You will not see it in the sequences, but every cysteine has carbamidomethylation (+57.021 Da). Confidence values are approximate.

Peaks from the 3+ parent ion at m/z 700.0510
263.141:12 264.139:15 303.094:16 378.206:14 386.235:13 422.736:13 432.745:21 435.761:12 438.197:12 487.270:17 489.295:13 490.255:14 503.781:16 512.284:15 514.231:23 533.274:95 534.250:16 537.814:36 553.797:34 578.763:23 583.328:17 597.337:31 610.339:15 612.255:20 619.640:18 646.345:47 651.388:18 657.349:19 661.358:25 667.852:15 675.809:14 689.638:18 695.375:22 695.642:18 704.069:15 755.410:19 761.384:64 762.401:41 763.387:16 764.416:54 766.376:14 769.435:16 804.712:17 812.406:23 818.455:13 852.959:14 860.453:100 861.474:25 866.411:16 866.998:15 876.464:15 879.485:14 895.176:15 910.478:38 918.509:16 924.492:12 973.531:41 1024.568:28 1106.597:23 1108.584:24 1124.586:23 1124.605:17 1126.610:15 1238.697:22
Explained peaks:
533.274: y5
761.384: y7 +DL
860.453: y8 +V
973.531: y9 +L
487.270: y9 2+
583.328: y16 3+
263.141: b2 +VY
910.478: b8
512.284: b9 2+ +L
1124.605: b10 +T
1106.597: b10-H2O
553.797: b10-H2O 2+
610.339: b11-H2O 2+
Putative peptide: VYSPHVLNLTLVDLPGMTK via the M+1 peak
Match probability: 0.45
Lower-ranked matches: -
Measured neutral mass: 2097.131 Da (M+1 peak)

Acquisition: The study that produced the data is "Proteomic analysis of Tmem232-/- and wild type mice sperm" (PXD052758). The sample was taken from Mus musculus. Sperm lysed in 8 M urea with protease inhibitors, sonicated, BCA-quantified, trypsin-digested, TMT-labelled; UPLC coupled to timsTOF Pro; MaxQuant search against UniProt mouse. The sample: material: sperm from caudal epididymis; time: 8 weeks old; multiplexed genotypes: Tmem232 knockout and wild type. Digestion: trypsin. The data come from timsTOF Pro. Fragment m/z values are singly charged equivalents where a charge could be assigned, and as recorded otherwise.